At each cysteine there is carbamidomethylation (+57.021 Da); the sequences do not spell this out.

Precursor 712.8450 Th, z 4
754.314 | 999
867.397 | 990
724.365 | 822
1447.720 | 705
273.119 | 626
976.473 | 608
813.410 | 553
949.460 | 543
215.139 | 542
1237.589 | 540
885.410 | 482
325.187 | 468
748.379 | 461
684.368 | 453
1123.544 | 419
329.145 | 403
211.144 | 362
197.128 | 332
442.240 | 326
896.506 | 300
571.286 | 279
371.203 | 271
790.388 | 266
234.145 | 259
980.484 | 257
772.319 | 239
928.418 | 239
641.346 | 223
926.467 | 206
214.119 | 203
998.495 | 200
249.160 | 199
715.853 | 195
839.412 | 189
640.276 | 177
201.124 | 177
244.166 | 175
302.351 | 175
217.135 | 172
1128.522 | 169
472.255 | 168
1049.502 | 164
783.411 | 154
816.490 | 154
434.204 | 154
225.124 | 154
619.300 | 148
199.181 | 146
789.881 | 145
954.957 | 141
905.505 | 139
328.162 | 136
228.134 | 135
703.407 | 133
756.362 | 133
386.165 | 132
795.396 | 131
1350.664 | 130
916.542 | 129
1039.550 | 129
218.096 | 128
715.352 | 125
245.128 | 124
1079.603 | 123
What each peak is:
201.124 int. IS
211.144 int. PL
215.139 a2
225.124 b2-H2O
228.134 int. NL
234.145 y2
273.119 int. SAN
325.187 int. PLN
371.203 y3
434.204 b7-H2O++
442.240 y4
472.255 int. PLNF
571.286 y5
619.300 y10++
640.276 b5-H2O
684.368 y6
715.352 y12-H2O++
715.853 y12-NH3++
724.365 y12++
754.314 b6-H2O
772.319 b6
789.881 y13++
790.388 y13++ iso1
795.396 y7-H2O
813.410 y7
867.397 b7-H2O
885.410 b7
976.473 y8
980.484 b8-H2O
998.495 b8
1123.544 y9
1237.589 y10
1350.664 y11
1447.720 y12
Likeliest peptide: ELDYHNLISANMPLNFYELEAHSK 0.99
Mods: none
Calculated monoisotopic mass: 2847.3538 Da
Mass error: -1.0 ppm
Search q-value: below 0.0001

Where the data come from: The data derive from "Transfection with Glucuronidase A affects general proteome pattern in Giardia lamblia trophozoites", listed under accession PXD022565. The sample derives from Giardia duodenalis assemblage B. The sample: strain: WBC6; material: trophozoites; genotype: wild type (untransfected); medium: modified TYI-S-33. Cleaved with trypsin. Precursors were fragmented using HCD; instrument: Q Exactive HF.